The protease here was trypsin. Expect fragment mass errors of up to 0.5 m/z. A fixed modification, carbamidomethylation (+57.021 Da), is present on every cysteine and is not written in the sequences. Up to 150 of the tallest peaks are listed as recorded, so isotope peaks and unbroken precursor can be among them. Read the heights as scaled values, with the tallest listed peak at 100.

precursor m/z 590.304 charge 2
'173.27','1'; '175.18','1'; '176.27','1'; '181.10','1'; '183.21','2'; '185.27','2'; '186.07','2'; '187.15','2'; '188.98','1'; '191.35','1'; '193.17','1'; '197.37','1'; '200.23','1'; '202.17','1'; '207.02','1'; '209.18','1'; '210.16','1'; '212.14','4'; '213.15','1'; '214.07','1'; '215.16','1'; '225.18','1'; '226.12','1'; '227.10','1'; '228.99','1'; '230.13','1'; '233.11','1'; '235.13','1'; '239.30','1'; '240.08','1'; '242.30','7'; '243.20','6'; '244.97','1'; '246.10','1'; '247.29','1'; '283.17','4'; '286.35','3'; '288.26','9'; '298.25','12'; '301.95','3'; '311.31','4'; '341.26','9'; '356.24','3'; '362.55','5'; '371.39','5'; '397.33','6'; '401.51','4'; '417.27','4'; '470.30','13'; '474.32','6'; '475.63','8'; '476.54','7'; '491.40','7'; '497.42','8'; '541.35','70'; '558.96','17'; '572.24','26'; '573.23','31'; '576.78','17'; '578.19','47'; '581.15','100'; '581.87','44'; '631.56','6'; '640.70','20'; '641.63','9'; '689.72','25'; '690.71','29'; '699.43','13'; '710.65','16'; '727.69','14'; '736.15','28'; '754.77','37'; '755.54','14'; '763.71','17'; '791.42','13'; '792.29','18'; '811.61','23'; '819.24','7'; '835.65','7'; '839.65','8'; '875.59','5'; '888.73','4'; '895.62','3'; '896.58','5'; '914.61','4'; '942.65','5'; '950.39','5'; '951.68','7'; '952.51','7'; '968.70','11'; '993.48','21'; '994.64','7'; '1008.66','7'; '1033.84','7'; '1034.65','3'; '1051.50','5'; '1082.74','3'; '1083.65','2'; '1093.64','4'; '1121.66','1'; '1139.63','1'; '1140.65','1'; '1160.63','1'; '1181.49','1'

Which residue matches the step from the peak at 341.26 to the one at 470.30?
They sit 129.04 apart, and that matches glutamate (E) (residue mass 129.04).

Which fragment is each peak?
397.33 [y3], 710.65 [y6], 839.65 [y7], 968.70 [y8], 1082.74 [y9], 212.14 [b2], 341.26 [b3], 470.30 [b4], 1033.84 [b9], 242.30 [y2-H2O], 951.68 [y8-NH3], 1034.65 [b9 isotope], 1083.65 [y9 isotope]

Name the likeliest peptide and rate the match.
1) PNEEELAHLK, probability 0.98

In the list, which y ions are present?
y3, y6, y7, y8 and y9.

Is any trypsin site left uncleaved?
It has none.

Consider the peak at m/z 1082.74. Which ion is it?
m/z 1082.74 corresponds to y9, i.e. the last 9 residues (NEEELAHLK), charge 1+.

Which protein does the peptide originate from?
Citrate synthase (citZ, A0A0H3K8Z0), residues 55 to 64.